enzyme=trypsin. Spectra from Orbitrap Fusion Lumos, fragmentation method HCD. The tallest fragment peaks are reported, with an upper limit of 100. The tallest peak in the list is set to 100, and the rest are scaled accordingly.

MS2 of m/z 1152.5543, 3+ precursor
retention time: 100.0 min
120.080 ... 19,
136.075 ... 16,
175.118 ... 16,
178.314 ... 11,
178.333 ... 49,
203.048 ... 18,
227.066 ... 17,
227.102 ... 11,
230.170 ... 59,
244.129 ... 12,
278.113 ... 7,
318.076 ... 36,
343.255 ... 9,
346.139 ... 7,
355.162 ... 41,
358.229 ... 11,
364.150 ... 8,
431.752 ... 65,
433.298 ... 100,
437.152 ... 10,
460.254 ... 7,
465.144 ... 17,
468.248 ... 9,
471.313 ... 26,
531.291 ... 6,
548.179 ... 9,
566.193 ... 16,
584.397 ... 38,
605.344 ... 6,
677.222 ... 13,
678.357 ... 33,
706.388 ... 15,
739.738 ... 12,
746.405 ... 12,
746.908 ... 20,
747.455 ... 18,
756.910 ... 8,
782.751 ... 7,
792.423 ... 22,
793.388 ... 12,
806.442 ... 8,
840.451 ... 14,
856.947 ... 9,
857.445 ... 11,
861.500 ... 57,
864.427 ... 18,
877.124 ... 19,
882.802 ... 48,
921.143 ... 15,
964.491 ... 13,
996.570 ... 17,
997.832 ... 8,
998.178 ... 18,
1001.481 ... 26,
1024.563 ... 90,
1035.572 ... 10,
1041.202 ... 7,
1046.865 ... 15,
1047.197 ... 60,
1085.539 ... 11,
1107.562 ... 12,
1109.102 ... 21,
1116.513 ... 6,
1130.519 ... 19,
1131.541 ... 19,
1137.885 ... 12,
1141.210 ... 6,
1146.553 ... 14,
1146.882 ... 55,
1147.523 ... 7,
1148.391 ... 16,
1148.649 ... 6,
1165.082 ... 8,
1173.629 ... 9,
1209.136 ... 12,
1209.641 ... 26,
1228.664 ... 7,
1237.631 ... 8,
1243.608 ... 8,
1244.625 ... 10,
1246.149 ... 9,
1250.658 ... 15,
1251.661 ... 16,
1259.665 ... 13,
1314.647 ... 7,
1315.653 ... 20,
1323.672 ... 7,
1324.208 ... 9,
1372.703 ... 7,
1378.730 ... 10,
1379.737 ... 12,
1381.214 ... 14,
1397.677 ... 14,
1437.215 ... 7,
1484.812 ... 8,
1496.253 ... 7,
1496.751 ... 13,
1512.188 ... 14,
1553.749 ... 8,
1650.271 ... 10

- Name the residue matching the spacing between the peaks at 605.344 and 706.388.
  That is a gap of 101.044, so it matches threonine (T) (residue mass 101.048).

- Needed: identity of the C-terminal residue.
  Lysine (K).

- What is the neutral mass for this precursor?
  3454.641 Da, from (m/z − 1.00728) × 3.

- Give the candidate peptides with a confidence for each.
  {"(ac)-C(cam)DFTEDQTAEFK(tmt)EAFQLFDRTGDGK(tmt)": "99%"}

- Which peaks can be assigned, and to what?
  433.298 (y_2+); 431.752 (y_6++); 230.170 (intact tag); 1146.882 (p-NH3+++); 318.076 (b_2+); 1209.641 (y_17++ iso1); 792.423 (y_12++); 1109.102 (y_15++); 120.080 (imm F); 203.048 (b_1+); 465.144 (b_3+); 566.193 (b_4+); 706.388 (y_5+); 1250.658 (y_18-H2O++); 1046.865 (y_23+++); 1512.188 (b_23++); 1381.214 (y_20++); 1146.553 (p-H2O+++); 1259.665 (y_18++); 1496.751 (y_22++ iso1); 677.222 (b_5-H2O+); 1107.562 (y_8-NH3+); 1209.136 (y_17++); 857.445 (y_13++ iso1); 437.152 (a_3+); 1035.572 (y_14++); 1173.629 (y_16++); 548.179 (b_4-H2O+); 856.947 (y_13++); 756.910 (y_11++); 364.150 (internal-DFT); 1437.215 (y_21-NH3++); 346.139 (internal-DFT-H2O); 460.254 (internal-AFQL); 1372.703 (y_20-NH3++); 1496.253 (y_22++); 531.291 (y_3-NH3+); 605.344 (y_4+)